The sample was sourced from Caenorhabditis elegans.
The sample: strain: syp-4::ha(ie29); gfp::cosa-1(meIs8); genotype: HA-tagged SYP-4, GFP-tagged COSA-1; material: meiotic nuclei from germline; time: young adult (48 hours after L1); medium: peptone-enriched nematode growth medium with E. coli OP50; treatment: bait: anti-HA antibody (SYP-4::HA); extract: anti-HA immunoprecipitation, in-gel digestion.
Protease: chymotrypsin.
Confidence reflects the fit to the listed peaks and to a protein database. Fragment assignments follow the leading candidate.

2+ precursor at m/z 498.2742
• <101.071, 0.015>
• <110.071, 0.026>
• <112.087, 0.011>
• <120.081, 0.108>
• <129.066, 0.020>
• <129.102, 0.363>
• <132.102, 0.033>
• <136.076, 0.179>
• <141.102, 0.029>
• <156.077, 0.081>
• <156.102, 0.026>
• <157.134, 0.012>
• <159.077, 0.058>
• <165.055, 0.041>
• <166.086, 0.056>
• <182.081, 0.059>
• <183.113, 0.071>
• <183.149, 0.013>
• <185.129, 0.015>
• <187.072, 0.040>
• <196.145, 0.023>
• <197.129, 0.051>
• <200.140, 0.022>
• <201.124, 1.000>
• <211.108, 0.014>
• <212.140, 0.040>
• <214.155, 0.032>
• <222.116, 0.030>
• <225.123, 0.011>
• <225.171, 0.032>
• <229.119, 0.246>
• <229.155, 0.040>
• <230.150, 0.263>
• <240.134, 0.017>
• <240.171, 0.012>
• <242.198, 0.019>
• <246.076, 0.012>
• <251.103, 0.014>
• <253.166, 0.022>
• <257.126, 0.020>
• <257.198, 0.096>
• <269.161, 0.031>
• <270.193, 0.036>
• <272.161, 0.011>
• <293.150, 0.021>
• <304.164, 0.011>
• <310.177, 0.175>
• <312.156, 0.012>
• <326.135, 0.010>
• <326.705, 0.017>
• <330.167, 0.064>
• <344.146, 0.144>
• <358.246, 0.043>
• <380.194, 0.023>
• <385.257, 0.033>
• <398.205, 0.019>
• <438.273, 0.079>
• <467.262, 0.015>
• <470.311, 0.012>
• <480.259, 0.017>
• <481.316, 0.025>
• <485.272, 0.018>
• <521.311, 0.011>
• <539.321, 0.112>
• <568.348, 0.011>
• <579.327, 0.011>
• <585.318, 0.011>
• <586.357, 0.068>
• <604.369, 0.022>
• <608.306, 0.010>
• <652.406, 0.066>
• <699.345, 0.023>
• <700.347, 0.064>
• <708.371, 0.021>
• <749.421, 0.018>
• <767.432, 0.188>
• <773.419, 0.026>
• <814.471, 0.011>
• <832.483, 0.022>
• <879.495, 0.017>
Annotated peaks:
  182.08 y1
  310.18 y2
  438.27 y3
  539.32 y4
  652.41 y5
  326.71 y5++
  767.43 y6
  229.12 b2
  344.15 b3
  814.47 b7
  293.15 y2-NH3
  521.31 y4-H2O
  749.42 y6-H2O
  211.11 b2-H2O
  326.14 b3-H2O
  201.12 a2
  212.14 internal-TK-H2O
  230.15 internal-TK
  257.20 internal-KK
  312.16 internal-DIT-H2O
  330.17 internal-DIT
  358.25 internal-TKK
  136.08 immonium Y
Matches: {"DLDITKKY": "99%"}
Theoretical neutral mass: 994.5335 Da
Matched intensity: 60%
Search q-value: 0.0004
Neutral mass: 994.534 Da
Order not shown by the fragments: D1-L2